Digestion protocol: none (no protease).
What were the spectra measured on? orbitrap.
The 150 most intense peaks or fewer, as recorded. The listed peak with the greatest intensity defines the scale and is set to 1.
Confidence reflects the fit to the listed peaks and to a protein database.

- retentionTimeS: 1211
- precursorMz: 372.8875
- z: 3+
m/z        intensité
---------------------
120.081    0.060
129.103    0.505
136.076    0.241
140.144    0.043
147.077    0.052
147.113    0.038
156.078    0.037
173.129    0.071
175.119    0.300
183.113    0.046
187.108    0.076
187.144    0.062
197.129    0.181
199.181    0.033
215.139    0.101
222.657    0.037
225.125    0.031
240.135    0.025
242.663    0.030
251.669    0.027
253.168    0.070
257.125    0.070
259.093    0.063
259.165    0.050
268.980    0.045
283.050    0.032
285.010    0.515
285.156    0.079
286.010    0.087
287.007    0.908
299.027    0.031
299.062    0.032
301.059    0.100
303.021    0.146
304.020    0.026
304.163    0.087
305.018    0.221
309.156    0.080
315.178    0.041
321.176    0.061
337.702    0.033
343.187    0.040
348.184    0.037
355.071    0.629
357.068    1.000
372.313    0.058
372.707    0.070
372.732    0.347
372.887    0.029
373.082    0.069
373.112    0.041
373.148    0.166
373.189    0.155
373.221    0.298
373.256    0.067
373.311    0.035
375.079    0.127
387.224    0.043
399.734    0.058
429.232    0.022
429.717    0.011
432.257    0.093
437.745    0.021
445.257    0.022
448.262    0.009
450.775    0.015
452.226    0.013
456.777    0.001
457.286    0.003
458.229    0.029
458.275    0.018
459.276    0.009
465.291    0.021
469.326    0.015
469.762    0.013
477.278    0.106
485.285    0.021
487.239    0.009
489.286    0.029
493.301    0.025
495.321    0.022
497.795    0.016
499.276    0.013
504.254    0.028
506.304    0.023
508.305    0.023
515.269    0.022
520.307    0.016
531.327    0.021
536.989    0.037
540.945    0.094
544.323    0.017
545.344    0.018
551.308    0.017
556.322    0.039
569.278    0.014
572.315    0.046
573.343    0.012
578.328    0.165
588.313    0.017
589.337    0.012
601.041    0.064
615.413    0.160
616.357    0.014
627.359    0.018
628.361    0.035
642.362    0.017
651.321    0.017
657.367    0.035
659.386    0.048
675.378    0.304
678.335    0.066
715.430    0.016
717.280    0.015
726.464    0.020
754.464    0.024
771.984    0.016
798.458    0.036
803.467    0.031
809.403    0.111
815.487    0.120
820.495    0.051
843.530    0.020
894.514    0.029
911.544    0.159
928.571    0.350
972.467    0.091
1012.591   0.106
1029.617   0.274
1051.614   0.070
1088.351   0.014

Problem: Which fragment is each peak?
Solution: 175.119 = y1 +R | 304.163 = y2 +E | 432.257 = y3 +K | 545.344 = y4 +L | 659.386 = y5 +N | 815.487 = y6 +R | 928.571 = y7 +I | 1029.617 = y8 +T | 458.275 = b4 | 572.315 = b5 +N | 642.362 = y5-NH3 | 798.458 = y6-NH3 | 399.734 = y6-NH3^2 | 911.544 = y7-NH3 | 1012.591 = y8-NH3 | 506.304 = y8-H2O^2 | 544.323 = a5 | 372.887 = precursor^3 | 459.276 = b4 M+1

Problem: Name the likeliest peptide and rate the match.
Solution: STIRNLKER
Certainty: 99%

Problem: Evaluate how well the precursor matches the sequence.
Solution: By calculation the m/z is 372.8876, which means an error of -0.4 ppm.

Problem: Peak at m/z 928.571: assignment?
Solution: That peak, m/z 928.571, is y7: the last 7 residues (IRNLKER), charge 1+.

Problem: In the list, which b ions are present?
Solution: b4 and b5.